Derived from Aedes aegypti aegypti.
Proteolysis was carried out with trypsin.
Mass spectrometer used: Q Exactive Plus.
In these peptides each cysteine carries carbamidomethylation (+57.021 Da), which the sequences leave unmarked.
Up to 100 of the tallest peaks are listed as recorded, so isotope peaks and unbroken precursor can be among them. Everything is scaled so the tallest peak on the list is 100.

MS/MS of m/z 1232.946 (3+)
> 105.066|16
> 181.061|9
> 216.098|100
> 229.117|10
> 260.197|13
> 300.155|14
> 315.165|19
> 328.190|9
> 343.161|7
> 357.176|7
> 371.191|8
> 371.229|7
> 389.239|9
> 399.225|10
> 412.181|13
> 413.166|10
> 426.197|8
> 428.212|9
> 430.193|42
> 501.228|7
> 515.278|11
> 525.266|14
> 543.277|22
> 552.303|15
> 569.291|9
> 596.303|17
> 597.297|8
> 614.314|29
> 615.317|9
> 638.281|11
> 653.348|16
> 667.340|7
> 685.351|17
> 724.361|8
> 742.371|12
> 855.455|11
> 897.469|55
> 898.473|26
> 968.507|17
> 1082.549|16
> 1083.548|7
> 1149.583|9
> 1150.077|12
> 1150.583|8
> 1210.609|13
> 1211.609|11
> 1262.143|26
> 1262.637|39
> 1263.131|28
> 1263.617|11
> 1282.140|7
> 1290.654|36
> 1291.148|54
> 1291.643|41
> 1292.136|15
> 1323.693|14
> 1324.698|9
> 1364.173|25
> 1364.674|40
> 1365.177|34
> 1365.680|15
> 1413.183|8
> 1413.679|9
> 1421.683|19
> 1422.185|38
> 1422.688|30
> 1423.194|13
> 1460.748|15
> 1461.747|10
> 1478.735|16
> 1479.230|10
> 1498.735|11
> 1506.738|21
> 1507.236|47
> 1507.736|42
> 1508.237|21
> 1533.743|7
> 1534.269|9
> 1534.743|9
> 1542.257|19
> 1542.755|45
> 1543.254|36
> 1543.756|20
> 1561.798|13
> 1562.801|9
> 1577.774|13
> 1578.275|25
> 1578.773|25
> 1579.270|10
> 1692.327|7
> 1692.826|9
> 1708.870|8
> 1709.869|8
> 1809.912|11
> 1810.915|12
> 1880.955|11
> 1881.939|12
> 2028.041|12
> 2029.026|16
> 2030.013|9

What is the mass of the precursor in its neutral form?
Multiplying (m/z − 1.00728) by 3 gives a neutral mass of 3695.816 Da.

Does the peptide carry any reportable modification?
Modifications to report: none.

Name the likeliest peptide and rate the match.
* SQVDLAAGLDFGPQGNVFATFTHLQNAPFTYEIK (secure)

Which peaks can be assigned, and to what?
y2 at 260.197, y3 at 389.239, y4 at 552.303, y5 at 653.348, y7 at 897.469, y8 at 968.507, y9 at 1082.549, y10 at 1210.609, y11 at 1323.693, y12 at 1460.748, y13 at 1561.798, y14 at 1708.870, y15 at 1809.912, y16 at 1880.955, y20++ at 1149.583, y22++ at 1262.143, y23++ at 1290.654, y24++ at 1364.173, y25++ at 1421.683, y27++ at 1506.738, y28++ at 1542.257, y29++ at 1577.774, b2 at 216.098, b3 at 315.165, b4 at 430.193, b5 at 543.277, b6 at 614.314, b7 at 685.351, b8 at 742.371, b9 at 855.455, y3-H2O at 371.229, y23-NH3++ at 1282.140, y25-NH3++ at 1413.183, y28-NH3++ at 1533.743, b4-H2O at 412.181, b4-NH3 at 413.166, b5-H2O at 525.266, b6-H2O at 596.303, b7-H2O at 667.340, b8-H2O at 724.361, a5 at 515.278, internal-DL at 229.117, internal-DLA at 300.155, internal-QVD at 343.161, internal-AGLD at 357.176, internal-DLAA at 371.191, internal-VDLA at 399.225, internal-PFTYE at 638.281, b6 iso1 at 615.317, y7 iso1 at 898.473, y9 iso1 at 1083.548, y20++ iso1 at 1150.077, y20++ iso2 at 1150.583, y10 iso1 at 1211.609, y22++ iso1 at 1262.637, y22++ iso2 at 1263.131, y23++ iso1 at 1291.148, y23++ iso2 at 1291.643, y23++ iso3 at 1292.136, y11 iso1 at 1324.698, y24++ iso1 at 1364.674, y24++ iso2 at 1365.177, y24++ iso3 at 1365.680, y25-NH3++ iso1 at 1413.679, y25++ iso1 at 1422.185, y25++ iso2 at 1422.688, y25++ iso3 at 1423.194, y12 iso1 at 1461.747, y27++ iso1 at 1507.236, y27++ iso2 at 1507.736, y27++ iso3 at 1508.237, y28++ iso1 at 1542.755, y28++ iso2 at 1543.254, y28++ iso3 at 1543.756, y13 iso1 at 1562.801, y29++ iso1 at 1578.275, y29++ iso2 at 1578.773, y29++ iso3 at 1579.270, y14 iso1 at 1709.869, y15 iso1 at 1810.915

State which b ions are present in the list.
b2, b3, b4, b5, b6, b7, b8 and b9.

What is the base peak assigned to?
The ion b2 gives the peak at m/z 216.098; it corresponds to the first 2 residues (SQ), charge 1+.

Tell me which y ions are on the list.
y2, y3, y4, y5, y7, y8, y9, y10, y11, y12, y13, y14, y15, y16, y20, y22, y23, y24, y25, y27, y28 and y29.